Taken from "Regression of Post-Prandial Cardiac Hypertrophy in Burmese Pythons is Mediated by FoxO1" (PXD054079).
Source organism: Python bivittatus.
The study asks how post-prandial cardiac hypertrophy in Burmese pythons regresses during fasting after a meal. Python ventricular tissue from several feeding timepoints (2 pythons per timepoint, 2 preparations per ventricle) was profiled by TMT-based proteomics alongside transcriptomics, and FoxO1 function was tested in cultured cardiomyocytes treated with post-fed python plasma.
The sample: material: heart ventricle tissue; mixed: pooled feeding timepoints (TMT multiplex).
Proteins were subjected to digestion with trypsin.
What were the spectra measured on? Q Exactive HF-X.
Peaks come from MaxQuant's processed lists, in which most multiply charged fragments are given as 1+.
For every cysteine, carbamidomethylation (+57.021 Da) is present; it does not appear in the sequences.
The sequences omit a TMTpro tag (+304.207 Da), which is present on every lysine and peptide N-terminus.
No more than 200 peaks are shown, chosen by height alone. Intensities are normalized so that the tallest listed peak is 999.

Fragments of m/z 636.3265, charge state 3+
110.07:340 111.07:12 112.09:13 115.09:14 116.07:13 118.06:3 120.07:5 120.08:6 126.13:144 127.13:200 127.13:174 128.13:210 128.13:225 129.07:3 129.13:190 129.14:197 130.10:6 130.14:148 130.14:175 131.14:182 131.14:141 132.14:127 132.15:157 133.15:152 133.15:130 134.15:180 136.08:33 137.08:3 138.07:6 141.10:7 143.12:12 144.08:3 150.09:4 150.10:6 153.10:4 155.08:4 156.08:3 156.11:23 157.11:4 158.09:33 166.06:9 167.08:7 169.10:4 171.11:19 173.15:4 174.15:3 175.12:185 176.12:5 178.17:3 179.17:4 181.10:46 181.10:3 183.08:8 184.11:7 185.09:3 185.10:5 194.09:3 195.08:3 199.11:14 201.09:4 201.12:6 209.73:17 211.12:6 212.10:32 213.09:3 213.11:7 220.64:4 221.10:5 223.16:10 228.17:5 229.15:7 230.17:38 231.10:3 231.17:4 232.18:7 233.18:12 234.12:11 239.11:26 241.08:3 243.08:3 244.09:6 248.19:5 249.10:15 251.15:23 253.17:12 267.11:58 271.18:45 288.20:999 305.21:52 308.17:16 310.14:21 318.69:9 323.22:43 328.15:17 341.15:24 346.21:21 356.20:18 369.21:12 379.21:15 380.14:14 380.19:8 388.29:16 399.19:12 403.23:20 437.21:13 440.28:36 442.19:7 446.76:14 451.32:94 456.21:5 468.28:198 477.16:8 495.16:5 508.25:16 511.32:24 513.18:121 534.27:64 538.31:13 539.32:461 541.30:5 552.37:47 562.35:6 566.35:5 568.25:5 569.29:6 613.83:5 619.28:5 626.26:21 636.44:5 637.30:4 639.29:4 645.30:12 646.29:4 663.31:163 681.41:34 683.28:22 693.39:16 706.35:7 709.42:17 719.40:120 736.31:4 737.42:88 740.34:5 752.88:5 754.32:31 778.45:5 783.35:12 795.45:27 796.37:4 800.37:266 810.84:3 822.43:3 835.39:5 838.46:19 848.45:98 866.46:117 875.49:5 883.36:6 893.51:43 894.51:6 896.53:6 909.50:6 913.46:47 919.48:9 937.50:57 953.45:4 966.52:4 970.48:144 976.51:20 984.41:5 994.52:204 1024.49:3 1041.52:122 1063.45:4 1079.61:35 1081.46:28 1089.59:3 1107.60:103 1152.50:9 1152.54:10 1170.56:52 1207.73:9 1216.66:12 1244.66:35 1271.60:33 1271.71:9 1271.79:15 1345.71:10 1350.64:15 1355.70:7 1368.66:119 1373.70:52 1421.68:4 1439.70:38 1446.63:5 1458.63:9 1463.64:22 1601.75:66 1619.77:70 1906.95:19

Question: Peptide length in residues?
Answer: Peptide length = 14 residues.

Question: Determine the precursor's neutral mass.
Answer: 1905.958 Da; that is (m/z − 1.00728) times 3.

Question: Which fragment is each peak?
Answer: 110.07 -> Imm-H; 111.07 -> Imm-H 13C; 112.09 -> Imm-R-NH3; 126.13 -> reporter; 127.13 -> reporter; 127.13 -> reporter; 128.13 -> reporter; 128.13 -> reporter; 129.07 -> int AG; 129.13 -> reporter; 129.14 -> reporter; 130.14 -> reporter; 130.14 -> reporter; 131.14 -> reporter; 131.14 -> reporter; 132.14 -> reporter; 132.15 -> reporter; 133.15 -> reporter; 133.15 -> reporter; 134.15 -> reporter; 136.08 -> Imm-Y; 137.08 -> Imm-Y 13C; 141.10 -> int AP-CO; 143.12 -> int GL-CO; 157.11 -> y1-H2O; 158.09 -> y1-NH3; 169.10 -> int AP; 171.11 -> int GL; 175.12 -> y1; 176.12 -> y1 13C; 181.10 -> int PT-H2O; 183.08 -> int EA-H2O; 199.11 -> int PT; 201.09 -> int EA; 213.09 -> int TE-H2O; 223.16 -> int LH-CO; 231.10 -> int TE; 239.11 -> int HE-CO; 249.10 -> int HE-H2O; 251.15 -> int LH; 267.11 -> int HE; 271.18 -> y2-NH3; 288.20 -> y2; 305.21 -> whole tag; 308.17 -> int GLH; 310.14 -> int PTE-H2O; 328.15 -> int PTE; 379.21 -> int AGLH; 380.19 -> int LHE; 399.19 -> int APTE; 403.23 -> y3; 437.21 -> int GLHE; 440.28 -> a1; 456.21 -> int PTEAG; 468.28 -> b1; 511.32 -> a2; 513.18 -> int HEMD; 534.27 -> y4; 539.32 -> b2; 569.29 -> int PTEAGL; 613.83 -> b9-H2O^2; 645.30 -> y5-H2O; 646.29 -> y5-NH3; 663.31 -> y5; 709.42 -> a4; 719.40 -> b4-H2O; 737.42 -> b4; 752.88 -> b11^2; 783.35 -> y6-NH3; 800.37 -> y6; 838.46 -> a5; 848.45 -> b5-H2O; 866.46 -> b5; 909.50 -> a6; 913.46 -> y7; 919.48 -> b6-H2O; 937.50 -> b6; 953.45 -> y8-NH3; 966.52 -> a7; 970.48 -> y8; 976.51 -> b7-H2O; 994.52 -> b7; 1024.49 -> y9-NH3; 1041.52 -> y9; 1079.61 -> a8; 1089.59 -> b8-H2O; 1107.60 -> b8; 1152.54 -> y10-H2O; 1170.56 -> y10; 1216.66 -> a9; 1244.66 -> b9; 1271.60 -> y11; 1345.71 -> a10; 1350.64 -> y12-H2O; 1355.70 -> b10-H2O; 1368.66 -> y12; 1373.70 -> b10; 1421.68 -> y13-H2O; 1439.70 -> y13; 1601.75 -> b12-H2O; 1619.77 -> b12; 1906.95 -> prec

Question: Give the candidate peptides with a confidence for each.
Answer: YAPTEAGLHEMDIR - very strong

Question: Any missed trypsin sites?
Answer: The peptide contains none.

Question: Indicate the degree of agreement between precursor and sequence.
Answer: The m/z should be 636.3266 in theory, so the error is -0.1 ppm.